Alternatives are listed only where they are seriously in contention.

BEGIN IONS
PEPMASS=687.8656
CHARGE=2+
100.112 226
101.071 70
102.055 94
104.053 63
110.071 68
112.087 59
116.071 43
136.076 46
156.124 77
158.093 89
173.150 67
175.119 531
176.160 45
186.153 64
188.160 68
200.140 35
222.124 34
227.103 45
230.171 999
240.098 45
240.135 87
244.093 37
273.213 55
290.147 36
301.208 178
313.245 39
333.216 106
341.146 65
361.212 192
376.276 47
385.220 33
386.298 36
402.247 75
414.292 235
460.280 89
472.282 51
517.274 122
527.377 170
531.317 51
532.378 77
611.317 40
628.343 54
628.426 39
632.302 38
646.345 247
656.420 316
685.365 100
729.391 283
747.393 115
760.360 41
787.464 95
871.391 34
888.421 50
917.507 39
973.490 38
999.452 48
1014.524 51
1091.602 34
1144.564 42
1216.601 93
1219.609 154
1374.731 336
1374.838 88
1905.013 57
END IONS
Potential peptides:
* [+229.1629]-MVADTPENLR, confident, 99%
Error: -0.7 ppm; Explained intensity: 52%; Backbone bonds with an ion: 7 of 9; Source protein: LIM and SH3 domain protein 1 (LASP1, Q14847); Order not shown by the fragments: P6-E7, N8-L9
Matched peaks:
y1 175.12
y3 402.25
y5 628.34
y6 729.39
y9 1014.52
b1 361.21
b2 460.28
b3 531.32
b4 646.35
b5 747.39
b7 973.49
y1-NH3 158.09
y3-NH3 385.22
y5-NH3 611.32
a1 333.22
prec 1374.73
internal-PEN 341.15
imm(E) 102.06
imm(M) 104.05
imm(R-NH3) 112.09
whole tag 230.17

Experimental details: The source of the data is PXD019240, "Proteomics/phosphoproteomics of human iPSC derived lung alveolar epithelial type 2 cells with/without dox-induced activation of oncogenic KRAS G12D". Taxonomy: Homo sapiens. Conditions of this sample: strain: iPSC line with NKX2-1 GFP and SFTPC tdTomato reporters; material: iPSC-derived alveolar epithelial type 2 cells; genotype: doxycycline-inducible KRAS G12D in AAVS1; extract: whole proteome; tmt mix: doxycycline vs vehicle. Proteolysis was carried out with trypsin. Note that the instrument was Q Exactive HF-X. Multiply charged fragments may be listed at their singly charged m/z, since the data were charge-deconvoluted.